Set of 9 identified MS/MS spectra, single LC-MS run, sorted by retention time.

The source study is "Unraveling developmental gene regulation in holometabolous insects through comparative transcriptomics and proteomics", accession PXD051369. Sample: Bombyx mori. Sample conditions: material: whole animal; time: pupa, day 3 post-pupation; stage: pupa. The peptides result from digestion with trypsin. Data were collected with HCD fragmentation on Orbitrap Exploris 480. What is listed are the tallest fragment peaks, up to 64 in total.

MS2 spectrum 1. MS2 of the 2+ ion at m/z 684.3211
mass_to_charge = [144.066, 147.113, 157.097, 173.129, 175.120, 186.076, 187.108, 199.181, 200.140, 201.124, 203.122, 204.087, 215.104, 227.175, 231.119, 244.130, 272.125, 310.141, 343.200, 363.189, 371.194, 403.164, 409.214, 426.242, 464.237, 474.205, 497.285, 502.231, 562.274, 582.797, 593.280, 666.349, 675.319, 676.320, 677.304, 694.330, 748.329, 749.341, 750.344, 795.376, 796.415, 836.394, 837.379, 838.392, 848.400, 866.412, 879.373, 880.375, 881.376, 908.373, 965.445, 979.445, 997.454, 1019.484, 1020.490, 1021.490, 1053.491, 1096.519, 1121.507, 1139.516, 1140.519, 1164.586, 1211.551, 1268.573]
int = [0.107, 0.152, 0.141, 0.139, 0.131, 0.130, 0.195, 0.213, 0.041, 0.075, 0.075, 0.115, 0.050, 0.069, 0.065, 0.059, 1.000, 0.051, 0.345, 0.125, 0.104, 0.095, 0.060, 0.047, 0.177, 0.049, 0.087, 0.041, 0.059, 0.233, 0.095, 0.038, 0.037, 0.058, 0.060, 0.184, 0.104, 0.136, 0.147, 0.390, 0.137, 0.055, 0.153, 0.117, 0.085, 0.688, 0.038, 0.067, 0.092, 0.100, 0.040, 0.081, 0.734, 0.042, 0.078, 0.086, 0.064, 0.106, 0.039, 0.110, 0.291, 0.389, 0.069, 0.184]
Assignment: VGDVMATTETSEK
How sure: high, 99%
Alternatives: none
Mass error: -0.7 ppm; Species: Bombyx mori
Peak labels: 147.113: y1 | 363.189: y3 | 464.237: y4 | 593.280: y5 | 694.330: y6 | 795.376: y7 | 866.412: y8 | 997.454: y9 | 1096.519: y10 | 1211.551: y11 | 1268.573: y12 | 157.097: b2 | 272.125: b3 | 371.194: b4 | 502.231: b5 | 676.320: y6-H2O | 677.304: y6-NH3 | 848.400: y8-H2O | 979.445: y9-H2O | 244.130: a3 | 343.200: a4 | 675.319: prec-H2O 2+ | 187.108: internal DV-CO | 215.104: internal DV | 403.164: internal GDVM

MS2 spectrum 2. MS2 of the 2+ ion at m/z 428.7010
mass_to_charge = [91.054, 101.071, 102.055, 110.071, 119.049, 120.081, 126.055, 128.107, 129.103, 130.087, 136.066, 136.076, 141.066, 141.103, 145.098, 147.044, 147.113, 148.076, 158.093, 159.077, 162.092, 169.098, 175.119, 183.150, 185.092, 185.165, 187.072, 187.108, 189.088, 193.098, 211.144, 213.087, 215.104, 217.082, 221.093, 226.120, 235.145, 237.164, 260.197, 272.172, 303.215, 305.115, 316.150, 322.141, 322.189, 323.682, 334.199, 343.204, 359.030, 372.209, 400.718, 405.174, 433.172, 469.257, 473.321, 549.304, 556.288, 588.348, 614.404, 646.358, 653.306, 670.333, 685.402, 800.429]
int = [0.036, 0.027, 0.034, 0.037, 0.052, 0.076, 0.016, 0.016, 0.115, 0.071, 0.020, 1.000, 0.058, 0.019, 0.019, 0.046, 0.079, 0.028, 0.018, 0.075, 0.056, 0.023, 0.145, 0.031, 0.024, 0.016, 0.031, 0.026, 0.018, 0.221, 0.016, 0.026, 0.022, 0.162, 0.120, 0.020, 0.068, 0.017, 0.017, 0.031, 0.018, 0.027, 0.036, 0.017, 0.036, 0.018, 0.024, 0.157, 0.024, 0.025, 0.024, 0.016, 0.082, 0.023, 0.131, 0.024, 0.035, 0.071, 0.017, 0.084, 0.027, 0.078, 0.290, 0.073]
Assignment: GENSFFR
How sure: fairly high, 90%
Alternatives: none
Mass error: -0.1 ppm
Peak labels: 175.119: y1 | 322.189: y2 | 469.257: y3 | 556.288: y4 | 670.333: y5 | 187.072: b2 | 158.093: y1-NH3 | 653.306: y5-NH3 | 159.077: a2 | 102.055: immonium E | 120.081: immonium F

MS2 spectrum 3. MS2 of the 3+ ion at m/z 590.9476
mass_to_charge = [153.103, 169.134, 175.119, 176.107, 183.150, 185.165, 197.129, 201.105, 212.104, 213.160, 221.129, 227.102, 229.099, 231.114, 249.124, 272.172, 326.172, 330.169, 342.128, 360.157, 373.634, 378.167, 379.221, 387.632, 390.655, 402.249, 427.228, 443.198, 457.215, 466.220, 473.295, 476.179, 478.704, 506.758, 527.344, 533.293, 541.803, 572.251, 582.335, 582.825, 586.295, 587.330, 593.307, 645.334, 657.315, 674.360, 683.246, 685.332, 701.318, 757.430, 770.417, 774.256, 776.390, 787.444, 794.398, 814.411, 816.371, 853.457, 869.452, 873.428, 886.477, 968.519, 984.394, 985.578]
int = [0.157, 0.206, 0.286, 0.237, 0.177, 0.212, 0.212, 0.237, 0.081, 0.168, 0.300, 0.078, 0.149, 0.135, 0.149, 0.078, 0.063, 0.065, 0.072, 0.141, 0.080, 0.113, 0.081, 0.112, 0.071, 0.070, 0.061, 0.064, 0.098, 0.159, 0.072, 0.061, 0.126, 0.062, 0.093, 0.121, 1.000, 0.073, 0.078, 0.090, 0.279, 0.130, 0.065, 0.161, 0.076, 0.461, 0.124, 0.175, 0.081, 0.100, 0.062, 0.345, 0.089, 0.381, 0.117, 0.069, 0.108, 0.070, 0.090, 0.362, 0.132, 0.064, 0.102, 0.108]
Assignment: VM[+15.9949]DHDC[+57.0215]PILSNAVQR
How sure: fairly high, 90%
Alternatives: none
Mass error: +1.2 ppm; Species: Bombyx mori
Peak labels: 175.119: y1 | 402.249: y3 | 587.330: y5 | 674.360: y6 | 787.444: y7 | 774.256: b6 | 387.632: b6 2+ | 984.394: b8 | 770.417: y7-NH3 | 229.099: b2-H2O

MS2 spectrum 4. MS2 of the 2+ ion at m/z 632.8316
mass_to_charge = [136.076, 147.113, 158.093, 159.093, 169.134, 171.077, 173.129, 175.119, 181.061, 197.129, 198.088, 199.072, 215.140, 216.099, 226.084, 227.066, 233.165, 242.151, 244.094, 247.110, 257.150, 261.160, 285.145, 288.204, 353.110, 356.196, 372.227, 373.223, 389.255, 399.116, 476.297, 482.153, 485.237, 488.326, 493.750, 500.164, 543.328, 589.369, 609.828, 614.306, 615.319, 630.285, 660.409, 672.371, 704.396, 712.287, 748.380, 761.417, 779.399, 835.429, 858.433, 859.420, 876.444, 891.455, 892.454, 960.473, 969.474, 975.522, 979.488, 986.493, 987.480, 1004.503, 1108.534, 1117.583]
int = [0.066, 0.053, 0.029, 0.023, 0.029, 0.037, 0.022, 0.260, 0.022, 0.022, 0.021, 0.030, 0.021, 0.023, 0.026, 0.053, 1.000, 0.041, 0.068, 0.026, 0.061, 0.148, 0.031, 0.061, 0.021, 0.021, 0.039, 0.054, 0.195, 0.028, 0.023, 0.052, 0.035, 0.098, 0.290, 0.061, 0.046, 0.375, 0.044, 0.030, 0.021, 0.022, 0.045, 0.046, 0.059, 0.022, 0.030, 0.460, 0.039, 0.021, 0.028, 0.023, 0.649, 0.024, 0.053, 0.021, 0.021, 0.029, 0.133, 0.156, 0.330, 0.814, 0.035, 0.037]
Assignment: FIQDGDTVTLR
How sure: high, 99%
Alternatives: none
Mass error: +2.2 ppm; Species: Bombyx mori
Peak labels: 175.119: y1 | 288.204: y2 | 389.255: y3 | 488.326: y4 | 589.369: y5 | 704.396: y6 | 761.417: y7 | 876.444: y8 | 1004.503: y9 | 1117.583: y10 | 261.160: b2 | 158.093: y1-NH3 | 372.227: y3-NH3 | 858.433: y8-H2O | 859.420: y8-NH3 | 986.493: y9-H2O | 987.480: y9-NH3 | 493.750: y9-H2O 2+ | 233.165: a2 | 197.129: internal TL-H2O | 215.140: internal TL | 216.099: internal QD-CO | 242.151: internal IQ | 244.094: internal QD

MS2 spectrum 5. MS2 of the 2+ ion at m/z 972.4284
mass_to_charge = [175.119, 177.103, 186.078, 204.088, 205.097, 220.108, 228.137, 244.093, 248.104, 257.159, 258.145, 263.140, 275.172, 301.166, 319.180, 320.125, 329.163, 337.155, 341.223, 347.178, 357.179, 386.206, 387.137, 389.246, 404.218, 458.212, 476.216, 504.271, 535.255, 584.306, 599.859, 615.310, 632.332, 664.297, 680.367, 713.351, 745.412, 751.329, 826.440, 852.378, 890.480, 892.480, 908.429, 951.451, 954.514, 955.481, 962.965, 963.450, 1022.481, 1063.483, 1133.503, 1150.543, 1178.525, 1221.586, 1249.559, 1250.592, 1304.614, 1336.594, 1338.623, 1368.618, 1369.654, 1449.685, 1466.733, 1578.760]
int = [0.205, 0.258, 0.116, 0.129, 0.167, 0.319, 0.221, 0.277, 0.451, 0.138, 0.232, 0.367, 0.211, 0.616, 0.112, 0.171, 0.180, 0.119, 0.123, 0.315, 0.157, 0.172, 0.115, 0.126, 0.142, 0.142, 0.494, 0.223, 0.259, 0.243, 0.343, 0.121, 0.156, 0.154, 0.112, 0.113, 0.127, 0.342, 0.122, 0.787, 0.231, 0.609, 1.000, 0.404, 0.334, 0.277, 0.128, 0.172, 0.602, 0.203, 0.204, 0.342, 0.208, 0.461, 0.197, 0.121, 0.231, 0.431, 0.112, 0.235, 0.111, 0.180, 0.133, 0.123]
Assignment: GFDQQM[+15.9949]AQAVTSEMEQK
How sure: high, 99%
Alternatives: none
Mass error: +1.1 ppm
Peak labels: 275.172: y2 | 404.218: y3 | 535.255: y4 | 664.297: y5 | 751.329: y6 | 852.378: y7 | 951.451: y8 | 1022.481: y9 | 1150.543: y10 | 1221.586: y11 | 1368.618: y12 | 205.097: b2 | 320.125: b3 | 258.145: y2-NH3 | 386.206: y3-H2O | 1133.503: y10-NH3 | 1304.614: y12-CH4SO | 177.103: a2

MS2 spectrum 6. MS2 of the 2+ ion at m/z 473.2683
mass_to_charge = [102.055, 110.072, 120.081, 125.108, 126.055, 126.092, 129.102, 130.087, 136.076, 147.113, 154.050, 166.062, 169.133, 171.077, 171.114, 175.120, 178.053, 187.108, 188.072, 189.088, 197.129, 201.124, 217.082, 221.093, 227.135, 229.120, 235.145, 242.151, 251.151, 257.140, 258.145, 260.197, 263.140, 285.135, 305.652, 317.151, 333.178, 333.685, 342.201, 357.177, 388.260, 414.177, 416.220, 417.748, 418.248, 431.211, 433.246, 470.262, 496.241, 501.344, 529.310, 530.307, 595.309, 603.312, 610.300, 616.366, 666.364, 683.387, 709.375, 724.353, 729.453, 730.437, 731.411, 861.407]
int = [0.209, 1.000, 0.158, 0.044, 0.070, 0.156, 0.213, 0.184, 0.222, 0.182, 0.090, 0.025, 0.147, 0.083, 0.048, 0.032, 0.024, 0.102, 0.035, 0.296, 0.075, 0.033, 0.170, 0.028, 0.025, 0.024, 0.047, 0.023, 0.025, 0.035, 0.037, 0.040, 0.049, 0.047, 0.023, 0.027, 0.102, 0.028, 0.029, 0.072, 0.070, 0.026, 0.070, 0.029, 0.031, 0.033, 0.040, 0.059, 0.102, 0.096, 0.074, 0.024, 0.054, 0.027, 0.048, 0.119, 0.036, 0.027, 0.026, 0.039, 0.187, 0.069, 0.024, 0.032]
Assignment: SELDLGAIK
How sure: high, 99%
Alternatives: none
Mass error: +4.4 ppm; Species: Bombyx mori
Peak labels: 147.113: y1 | 260.197: y2 | 388.260: y4 | 501.344: y5 | 616.366: y6 | 729.453: y7 | 217.082: b2 | 129.102: y1-H2O | 130.087: y1-NH3 | 189.088: a2 | 242.151: internal LGA | 342.201: internal LDL | 357.177: internal DLGA | 102.055: immonium E

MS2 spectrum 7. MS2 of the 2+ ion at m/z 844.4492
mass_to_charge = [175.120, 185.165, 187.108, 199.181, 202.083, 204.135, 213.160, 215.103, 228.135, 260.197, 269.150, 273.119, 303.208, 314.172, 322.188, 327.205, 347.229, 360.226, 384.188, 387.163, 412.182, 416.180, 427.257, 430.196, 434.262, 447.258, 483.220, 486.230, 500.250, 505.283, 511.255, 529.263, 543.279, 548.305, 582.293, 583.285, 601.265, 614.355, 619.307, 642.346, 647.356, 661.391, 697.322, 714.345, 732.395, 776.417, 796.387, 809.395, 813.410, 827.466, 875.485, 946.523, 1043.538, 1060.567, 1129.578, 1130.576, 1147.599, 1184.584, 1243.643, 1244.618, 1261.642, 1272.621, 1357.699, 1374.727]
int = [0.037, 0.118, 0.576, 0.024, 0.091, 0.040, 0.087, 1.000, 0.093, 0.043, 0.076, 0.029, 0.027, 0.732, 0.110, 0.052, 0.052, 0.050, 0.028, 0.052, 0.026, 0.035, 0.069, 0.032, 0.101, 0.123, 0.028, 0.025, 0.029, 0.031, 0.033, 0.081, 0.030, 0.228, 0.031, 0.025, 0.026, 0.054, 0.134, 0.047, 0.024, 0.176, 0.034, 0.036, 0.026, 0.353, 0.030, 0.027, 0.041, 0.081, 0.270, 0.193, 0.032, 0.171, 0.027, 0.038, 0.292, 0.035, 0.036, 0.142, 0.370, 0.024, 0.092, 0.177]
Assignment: DVVLNSNAVDINSSIK
How sure: high, 99%
Alternatives: none
Mass error: +3.0 ppm
Peak labels: 260.197: y2 | 347.229: y3 | 434.262: y4 | 548.305: y5 | 661.391: y6 | 776.417: y7 | 875.485: y8 | 946.523: y9 | 1060.567: y10 | 1147.599: y11 | 1261.642: y12 | 1374.727: y13 | 215.103: b2 | 314.172: b3 | 427.257: b4 | 813.410: b8 | 1043.538: y10-NH3 | 1129.578: y11-H2O | 1130.576: y11-NH3 | 1244.618: y12-NH3 | 1357.699: y13-NH3 | 796.387: b8-NH3 | 187.108: a2 | 185.165: internal VL-CO | 202.083: internal NS | 213.160: internal VL | 228.135: internal LN | 273.119: internal SNA | 327.205: internal VLN | 387.163: internal NSNA | 430.196: internal DINS

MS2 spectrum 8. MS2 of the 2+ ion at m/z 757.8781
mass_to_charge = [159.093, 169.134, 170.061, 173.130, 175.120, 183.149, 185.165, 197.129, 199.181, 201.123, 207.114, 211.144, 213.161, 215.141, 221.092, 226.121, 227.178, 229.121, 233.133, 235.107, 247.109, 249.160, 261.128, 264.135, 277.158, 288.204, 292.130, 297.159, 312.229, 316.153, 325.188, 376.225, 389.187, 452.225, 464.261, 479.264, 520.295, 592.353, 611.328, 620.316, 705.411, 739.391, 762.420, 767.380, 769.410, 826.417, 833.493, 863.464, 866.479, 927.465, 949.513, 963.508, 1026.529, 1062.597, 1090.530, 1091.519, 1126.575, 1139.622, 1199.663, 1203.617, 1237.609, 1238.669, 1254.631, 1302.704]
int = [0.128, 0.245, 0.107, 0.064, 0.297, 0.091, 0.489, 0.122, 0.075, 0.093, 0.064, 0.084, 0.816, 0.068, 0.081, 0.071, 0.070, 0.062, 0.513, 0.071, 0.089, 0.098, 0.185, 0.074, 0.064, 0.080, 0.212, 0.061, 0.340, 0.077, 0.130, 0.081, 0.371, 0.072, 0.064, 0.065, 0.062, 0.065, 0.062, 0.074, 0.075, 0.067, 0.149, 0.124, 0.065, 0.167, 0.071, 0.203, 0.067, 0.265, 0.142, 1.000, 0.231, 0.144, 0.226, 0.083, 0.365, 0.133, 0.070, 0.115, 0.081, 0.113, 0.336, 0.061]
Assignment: M[+15.9949]IQYPVFSTWAR
How sure: high, 99%
Alternatives: none
Mass error: +1.9 ppm
Peak labels: 175.120: y1 | 620.316: y5 | 767.380: y6 | 963.508: y8 | 1126.575: y9 | 1254.631: y10 | 261.128: b2 | 389.187: b3 | 1237.609: y10-NH3 | 197.129: b2-CH4SO | 325.188: b3-CH4SO | 233.133: a2 | 159.093: immonium W

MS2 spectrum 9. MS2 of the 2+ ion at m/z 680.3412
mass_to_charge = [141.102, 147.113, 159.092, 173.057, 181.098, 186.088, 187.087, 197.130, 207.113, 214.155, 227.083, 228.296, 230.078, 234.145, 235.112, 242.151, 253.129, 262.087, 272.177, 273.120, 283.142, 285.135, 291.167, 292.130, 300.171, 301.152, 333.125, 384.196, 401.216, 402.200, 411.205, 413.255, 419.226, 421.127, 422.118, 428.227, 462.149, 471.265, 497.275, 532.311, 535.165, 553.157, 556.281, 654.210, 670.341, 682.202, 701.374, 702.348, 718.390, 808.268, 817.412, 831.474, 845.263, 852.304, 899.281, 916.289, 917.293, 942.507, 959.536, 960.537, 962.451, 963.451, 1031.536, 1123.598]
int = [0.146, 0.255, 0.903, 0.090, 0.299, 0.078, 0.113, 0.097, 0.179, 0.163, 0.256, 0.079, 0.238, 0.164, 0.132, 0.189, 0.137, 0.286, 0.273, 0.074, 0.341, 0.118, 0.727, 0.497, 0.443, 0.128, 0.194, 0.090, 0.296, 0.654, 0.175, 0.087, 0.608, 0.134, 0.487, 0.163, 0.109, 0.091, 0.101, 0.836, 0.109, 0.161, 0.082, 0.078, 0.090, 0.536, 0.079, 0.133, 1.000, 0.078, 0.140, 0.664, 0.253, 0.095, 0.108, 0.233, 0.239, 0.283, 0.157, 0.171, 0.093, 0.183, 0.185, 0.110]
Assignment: GDGVTLFNGVFHP
How sure: fairly high, 90%
Alternatives: none
Mass error: +4.4 ppm
Peak labels: 253.129: y2 | 556.281: y5 | 670.341: y6 | 817.412: y7 | 1031.536: y9 | 173.057: b2 | 230.078: b3
Apparently also in the isolation window: M[+15.9949]NC[+57.0215]MEYAYQLWLQGSK/3 at m/z 679.97, with 147.113: y1 | 234.145: y2 | 262.087: b2 | 291.167: y3 | 419.226: y4 | 422.118: b3 | 532.311: y5 | 553.157: b4 | 682.202: b5 | 718.390: y6 | 831.474: y7 | 845.263: b6 | 959.536: y8